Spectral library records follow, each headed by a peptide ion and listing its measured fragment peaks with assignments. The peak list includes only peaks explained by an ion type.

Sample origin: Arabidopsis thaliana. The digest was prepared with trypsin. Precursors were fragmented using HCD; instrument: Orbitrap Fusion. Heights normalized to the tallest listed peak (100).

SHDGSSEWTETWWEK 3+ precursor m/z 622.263
110.071 4 imm(H)
129.102 8 y1-H2O
130.086 6 y1-NH3
147.113 9 y1
159.091 100 imm(W)
197.105 3 a2
203.102 7 int TE-CO
225.098 33 b2
231.097 7 int TE
253.096 5 int HD
258.144 9 y2-H2O
260.141 3 int WT-CO
276.156 12 y2
288.135 13 int WT
332.146 4 int TET
340.126 10 b3
345.170 7 int WW-CO
373.169 4 int WW
397.144 6 b4
462.237 33 y3
466.170 8 b5-H2O
484.182 11 b5
553.205 11 b6-H2O
571.212 6 b6
648.318 17 y4
672.257 6 a7
682.246 20 b7-H2O
700.257 41 b7
749.365 26 y5
858.347 6 a8
878.410 26 y6
886.338 14 b8
969.367 5 b9-H2O
979.459 27 y7
Assignment confidence: 99%

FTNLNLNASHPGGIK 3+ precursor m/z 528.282
110.071 7 imm(H)
120.080 100 imm(F)
129.102 4 y1-H2O
130.086 5 y1-NH3
147.113 6 y1
200.139 39 int NL-CO
216.098 16 int TN
221.128 43 a2
228.134 36 int NL
231.112 12 b2-H2O
249.124 18 b2
304.677 4 y6++
325.188 6 int PGGI
342.177 10 int NLN
345.156 5 b3-H2O
363.165 7 b3
374.240 7 y4
440.738 9 y9++
471.293 60 y5
497.276 10 y10++
545.790 6 y11-NH3++
554.299 14 y11++
608.355 10 y6
610.846 9 y12++
667.863 8 y13++
695.383 22 y7
709.877 5 y14-NH3++
718.386 9 y14++
766.422 22 y8
863.442 7 y9-NH3
880.465 55 y9
993.550 19 y10
1090.560 7 y11-NH3
1107.589 22 y11
Assignment confidence: 99%

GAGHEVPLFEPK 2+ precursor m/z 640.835
110.071 23 imm(H)
120.081 9 imm(F)
129.102 22 y1-H2O
130.086 6 y1-NH3
147.113 13 y1
167.093 8 int GH-CO
169.133 15 int VP-CO
183.148 4 int PL-CO
195.088 8 int GH
197.128 6 int VP
211.143 8 int PL
226.155 21 y2-H2O
244.166 100 y2
267.109 7 int HE
295.152 26 a4
323.147 19 b4
324.129 7 int GHE
355.198 22 y3-H2O
358.213 6 int PLF
373.208 5 y3
423.198 5 int GHEV
424.195 10 a5
452.189 32 b5
487.256 22 int PLFE
520.275 8 y4
523.264 21 a6
533.248 5 b6-H2O
548.297 13 y9++
551.259 63 b6
576.810 13 y10++
612.323 4 y11++
631.829 7 precursor-H2O++
730.416 50 y6
761.398 15 b8
829.484 20 y7
908.459 16 b9
940.519 5 y8-H2O
958.523 24 y8
1037.505 29 b10
Assignment confidence: 99%